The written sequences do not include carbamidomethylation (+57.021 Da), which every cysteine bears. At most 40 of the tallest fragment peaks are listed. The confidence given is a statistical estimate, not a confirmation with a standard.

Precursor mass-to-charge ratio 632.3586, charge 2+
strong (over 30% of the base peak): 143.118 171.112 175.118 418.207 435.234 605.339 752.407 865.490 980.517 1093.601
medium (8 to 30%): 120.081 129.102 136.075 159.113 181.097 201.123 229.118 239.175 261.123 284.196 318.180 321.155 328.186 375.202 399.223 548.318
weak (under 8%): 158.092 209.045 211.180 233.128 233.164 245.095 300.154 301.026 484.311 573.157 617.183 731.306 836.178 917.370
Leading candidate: AVLDIFGIPYR - very high
Bonds covered: 8 of 10 | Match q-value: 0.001 | Observed mass: 1262.703 Da | Order not fixed by the main ion series: A1-V2, P9-Y10
Peak labels: 120.08 [imm(F)], 136.08 [imm(Y)], 143.12 [a2], 158.09 [y1-NH3], 171.11 [b2], 175.12 [y1], 201.12 [int LD-CO], 229.12 [int LD], 233.13 [int PY-CO], 261.12 [int PY], 284.20 [b3], 318.18 [int IFG], 321.16 [y2-NH3], 328.19 [int VLD], 399.22 [b4], 418.21 [y3-NH3], 435.23 [y3], 548.32 [y4], 605.34 [y5], 752.41 [y6], 865.49 [y7], 980.52 [y8], 1093.60 [y9]

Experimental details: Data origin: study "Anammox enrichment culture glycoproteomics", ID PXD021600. The study's record names Candidatus Kuenenia stuttgartensis and Candidatus Brocadia sapporoensis. Sample conditions: material: enrichment culture biomass. Enzyme used for proteolysis: trypsin. Instrument used: Q Exactive. Fragmentation used: HCD.